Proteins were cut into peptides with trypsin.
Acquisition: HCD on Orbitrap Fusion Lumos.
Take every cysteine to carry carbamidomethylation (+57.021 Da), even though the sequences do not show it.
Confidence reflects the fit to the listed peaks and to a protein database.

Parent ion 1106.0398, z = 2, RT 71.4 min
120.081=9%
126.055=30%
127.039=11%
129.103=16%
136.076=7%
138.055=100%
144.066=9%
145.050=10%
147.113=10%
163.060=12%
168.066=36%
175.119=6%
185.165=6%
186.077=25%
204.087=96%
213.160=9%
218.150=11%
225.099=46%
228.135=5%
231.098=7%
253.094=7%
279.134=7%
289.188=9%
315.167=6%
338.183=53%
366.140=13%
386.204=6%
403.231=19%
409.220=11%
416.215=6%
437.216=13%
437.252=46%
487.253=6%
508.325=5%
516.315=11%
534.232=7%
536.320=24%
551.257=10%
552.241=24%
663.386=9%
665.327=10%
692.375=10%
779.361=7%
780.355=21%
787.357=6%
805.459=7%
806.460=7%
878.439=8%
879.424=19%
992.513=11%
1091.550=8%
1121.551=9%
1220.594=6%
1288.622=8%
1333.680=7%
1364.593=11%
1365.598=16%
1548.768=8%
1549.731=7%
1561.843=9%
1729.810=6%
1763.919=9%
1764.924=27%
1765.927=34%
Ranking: {"KTEIFNIGLDEYAN(-nh3)DATDAK": "20%", "KTEIFN(-nh3)IGLDEYANDATDAK": "10%", "other": "70%"}
The site of the modification is ambiguous.
Precursor neutral mass: 2210.065 Da
Fragment ions, taking the likeliest candidate: y1+ (147.113) | y2+ (218.150) | y13+ (1365.598) | y1-H2O+ (129.103) | y3-H2O+ (315.167) | y4-H2O+ (416.215) | y5-H2O+ (487.253) | F immonium (120.081) | Y immonium (136.076)